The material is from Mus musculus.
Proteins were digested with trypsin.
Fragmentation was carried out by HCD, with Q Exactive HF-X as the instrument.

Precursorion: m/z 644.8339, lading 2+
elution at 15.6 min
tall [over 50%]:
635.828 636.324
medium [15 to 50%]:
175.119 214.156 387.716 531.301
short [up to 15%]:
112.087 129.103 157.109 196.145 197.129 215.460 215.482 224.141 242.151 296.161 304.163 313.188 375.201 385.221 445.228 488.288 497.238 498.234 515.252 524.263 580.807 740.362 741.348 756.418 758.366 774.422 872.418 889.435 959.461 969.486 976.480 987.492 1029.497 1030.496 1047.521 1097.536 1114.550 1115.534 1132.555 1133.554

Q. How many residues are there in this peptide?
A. 11 residues.

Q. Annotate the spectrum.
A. 175.119 is y1 | 304.163 is y2 | 531.301 is y4 | 774.422 is y6 | 387.716 is y6++ | 445.228 is y7++ | 976.480 is y8 | 1047.521 is y9 | 524.263 is y9++ | 580.807 is y10++ | 242.151 is b2 | 313.188 is b3 | 515.252 is b5 | 758.366 is b7 | 1114.550 is b10 | 157.109 is y1-H2O | 756.418 is y6-H2O | 872.418 is y7-NH3 | 959.461 is y8-NH3 | 1029.497 is y9-H2O | 1030.496 is y9-NH3 | 224.141 is b2-H2O | 296.161 is b3-NH3 | 497.238 is b5-H2O | 740.362 is b7-H2O | 741.348 is b7-NH3 | 1097.536 is b10-NH3 | 214.156 is a2 | 635.828 is precursor-H2O++ | 636.324 is precursor-NH3++ | 112.087 is immonium R-NH3

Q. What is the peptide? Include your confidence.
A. QIASDKDARER
ID confidence: confident, 98%
Alternative assignments: nothing close

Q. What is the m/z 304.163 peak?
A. That peak, m/z 304.163, is y2: the last 2 residues (ER), charge 1+.

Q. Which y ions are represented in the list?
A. y1, y2, y4, y6, y7, y8, y9 and y10.

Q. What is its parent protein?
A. Nuclear receptor corepressor 1 (Ncor1, Q60974), residues 1956 to 1966.